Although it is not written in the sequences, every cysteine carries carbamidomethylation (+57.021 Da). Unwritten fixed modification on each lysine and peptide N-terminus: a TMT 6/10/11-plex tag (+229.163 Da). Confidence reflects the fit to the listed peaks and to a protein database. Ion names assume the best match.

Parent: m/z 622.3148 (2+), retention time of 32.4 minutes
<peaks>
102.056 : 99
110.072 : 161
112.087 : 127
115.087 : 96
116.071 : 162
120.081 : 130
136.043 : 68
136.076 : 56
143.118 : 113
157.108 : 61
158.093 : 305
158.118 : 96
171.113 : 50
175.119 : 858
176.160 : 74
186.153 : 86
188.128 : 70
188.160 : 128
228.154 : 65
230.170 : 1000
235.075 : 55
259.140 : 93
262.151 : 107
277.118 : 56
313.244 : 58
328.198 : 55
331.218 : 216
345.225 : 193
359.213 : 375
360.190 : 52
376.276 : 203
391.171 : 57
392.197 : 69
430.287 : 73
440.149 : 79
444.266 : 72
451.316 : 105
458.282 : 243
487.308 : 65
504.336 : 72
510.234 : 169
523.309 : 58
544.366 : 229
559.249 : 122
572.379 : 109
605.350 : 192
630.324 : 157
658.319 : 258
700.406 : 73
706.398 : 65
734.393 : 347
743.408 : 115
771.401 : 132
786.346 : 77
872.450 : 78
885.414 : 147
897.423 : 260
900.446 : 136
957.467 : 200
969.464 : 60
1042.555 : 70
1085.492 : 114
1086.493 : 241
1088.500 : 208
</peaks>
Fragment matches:
mz,ion
230.170,whole tag
175.119,y1
359.213,b1
734.393,b4
158.093,y1-NH3
897.423,b5
458.282,b2
331.218,a1
605.350,b3
510.234,y4
885.414,y7
120.081,Imm-F
112.087,Imm-R-NH3
102.056,Imm-E
259.140,y2-NH3
440.149,FEM[Dioxidation] internal
786.346,y6
430.287,a2
706.398,a4
157.108,y1-H2O
Best match: EVFEM[Dioxidation]ATR
Assignment confidence: high, 90%
Formula: C50[13C]4H87N12[15N]O18S
Theoretical neutral mass: 1242.6117 Da
Share of listed intensity explained: 51%
Observed mass: 1242.615 Da
Residues whose order the peaks leave open: A6-T7

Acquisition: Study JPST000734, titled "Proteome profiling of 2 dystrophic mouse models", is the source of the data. Source species: Mus musculus. Conditions of this sample: strain: C57BL/6 background; material: tibialis anterior muscle; health: mixed: healthy and Duchenne muscular dystrophy models; time: 80 weeks of age; multiplexed genotypes: wild type, mdx, mdx52 (3 mice each); fraction: IEF fraction 46. The sample was digested using trypsin. Spectra were recorded on Q Exactive using HCD fragmentation.